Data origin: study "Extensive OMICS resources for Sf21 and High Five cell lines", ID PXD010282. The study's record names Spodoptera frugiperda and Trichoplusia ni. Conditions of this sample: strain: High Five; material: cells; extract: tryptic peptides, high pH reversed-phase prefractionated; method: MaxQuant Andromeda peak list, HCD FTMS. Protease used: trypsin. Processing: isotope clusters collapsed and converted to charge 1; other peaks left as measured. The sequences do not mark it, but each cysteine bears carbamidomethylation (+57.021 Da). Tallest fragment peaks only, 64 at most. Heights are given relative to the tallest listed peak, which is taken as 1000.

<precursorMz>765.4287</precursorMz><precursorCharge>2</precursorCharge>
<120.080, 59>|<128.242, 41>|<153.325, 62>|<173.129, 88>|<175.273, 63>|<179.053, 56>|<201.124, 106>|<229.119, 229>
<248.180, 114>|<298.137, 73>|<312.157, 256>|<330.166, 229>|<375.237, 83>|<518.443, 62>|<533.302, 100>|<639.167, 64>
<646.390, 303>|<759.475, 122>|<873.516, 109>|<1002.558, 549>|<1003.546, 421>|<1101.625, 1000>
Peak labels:
ion	m/z
a2	201.124
b2	229.119
b3-H2O	312.157
b3	330.166
y3	375.237
y5	533.302
y6	646.390
y7	759.475
y8	873.516
y9	1002.558
y10	1101.625
ID: IDTVVENIIASLSR, confident
Explained intensity: 74%; Bonds covered: 9 of 13; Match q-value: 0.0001; Observed mass: 1528.843 Da; Residues whose order the peaks leave open: I1-D2, A10-S11, L12-R14